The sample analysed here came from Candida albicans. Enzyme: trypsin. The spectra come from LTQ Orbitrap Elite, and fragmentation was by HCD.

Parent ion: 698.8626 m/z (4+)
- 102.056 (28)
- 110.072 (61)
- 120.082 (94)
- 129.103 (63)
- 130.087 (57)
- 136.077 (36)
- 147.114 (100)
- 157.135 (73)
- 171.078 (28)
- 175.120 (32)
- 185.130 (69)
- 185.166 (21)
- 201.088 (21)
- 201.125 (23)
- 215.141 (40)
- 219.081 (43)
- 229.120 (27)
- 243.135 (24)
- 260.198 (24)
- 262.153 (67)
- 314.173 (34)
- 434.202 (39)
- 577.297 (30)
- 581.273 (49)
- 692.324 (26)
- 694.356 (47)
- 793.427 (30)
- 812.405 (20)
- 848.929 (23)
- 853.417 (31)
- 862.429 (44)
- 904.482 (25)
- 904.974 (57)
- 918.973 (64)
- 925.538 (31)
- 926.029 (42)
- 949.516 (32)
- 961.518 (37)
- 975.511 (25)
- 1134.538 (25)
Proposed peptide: LAEIVEMIHTASLLHDDVIDLSDSR 0.90
Mods: none
Chemical formula: C120H198N32O42S
Matched intensity: 31%
Cleavages seen: 8 of 24
Neutral mass: 2791.421 Da
Assignments: 175.120 -> y1 +R; 262.153 -> y2 +S; 577.297 -> y5 +LSD; 692.324 -> y6 +D; 904.482 -> y8 +VI; 1134.538 -> y10 +DD; 185.130 -> b2 +LA; 314.173 -> b3 +E; 157.135 -> a2; 694.356 -> prec-18(4+); 102.056 -> imm. E; 110.072 -> imm. H